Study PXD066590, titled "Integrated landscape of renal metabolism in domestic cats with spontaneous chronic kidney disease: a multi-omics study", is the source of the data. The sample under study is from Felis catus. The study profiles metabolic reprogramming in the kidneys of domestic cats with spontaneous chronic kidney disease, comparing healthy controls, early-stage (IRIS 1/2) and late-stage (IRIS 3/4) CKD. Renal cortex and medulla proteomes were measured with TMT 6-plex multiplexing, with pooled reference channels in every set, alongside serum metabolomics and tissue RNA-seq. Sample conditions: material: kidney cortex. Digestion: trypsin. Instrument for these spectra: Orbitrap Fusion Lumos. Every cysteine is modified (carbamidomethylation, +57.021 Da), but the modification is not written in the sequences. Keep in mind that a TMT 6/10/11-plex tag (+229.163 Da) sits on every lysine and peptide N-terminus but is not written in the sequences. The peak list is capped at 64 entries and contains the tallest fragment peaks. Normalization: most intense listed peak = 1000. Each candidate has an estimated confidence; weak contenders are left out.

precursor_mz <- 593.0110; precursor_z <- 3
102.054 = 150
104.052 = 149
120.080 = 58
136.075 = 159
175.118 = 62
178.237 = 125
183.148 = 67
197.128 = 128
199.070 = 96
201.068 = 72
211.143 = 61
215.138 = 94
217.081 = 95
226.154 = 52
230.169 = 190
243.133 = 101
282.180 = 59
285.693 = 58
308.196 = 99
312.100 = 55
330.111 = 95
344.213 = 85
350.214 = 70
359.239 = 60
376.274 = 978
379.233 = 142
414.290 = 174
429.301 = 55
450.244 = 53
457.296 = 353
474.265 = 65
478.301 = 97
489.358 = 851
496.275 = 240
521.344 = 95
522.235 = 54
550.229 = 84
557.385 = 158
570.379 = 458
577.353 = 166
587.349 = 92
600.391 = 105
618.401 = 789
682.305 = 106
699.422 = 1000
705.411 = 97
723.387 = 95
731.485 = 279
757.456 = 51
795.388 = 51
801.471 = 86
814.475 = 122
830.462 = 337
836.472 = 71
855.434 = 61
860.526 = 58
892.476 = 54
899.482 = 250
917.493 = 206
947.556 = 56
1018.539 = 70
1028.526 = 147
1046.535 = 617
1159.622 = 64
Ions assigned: {"102.054": "E immonium", "104.052": "M immonium", "199.070": "internal SE-H2O", "215.138": "internal IE-CO", "217.081": "internal SE", "230.169": "intact tag", "243.133": "internal IE", "344.213": "b1", "376.274": "y1", "429.301": "a2", "457.296": "b2", "489.358": "y2", "570.379": "b3", "600.391": "y3-H2O", "618.401": "y3", "699.422": "b4", "731.485": "y4", "830.462": "b5", "860.526": "y5", "899.482": "b6-H2O", "917.493": "b6", "947.556": "y6", "1018.539": "a7", "1028.526": "b7-H2O", "1046.535": "b7", "1159.622": "b8"}
Candidates, best first:
* NLIEMSELEIK | 0.99
Formula: C73[13C]8H139N15[15N]2O24S
Precursor error: +0.2 ppm
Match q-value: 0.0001
Source protein: Sorting nexin 5 (SNX5, A0ABI7VXB1)
Position in protein: 501-511
Species: Felis catus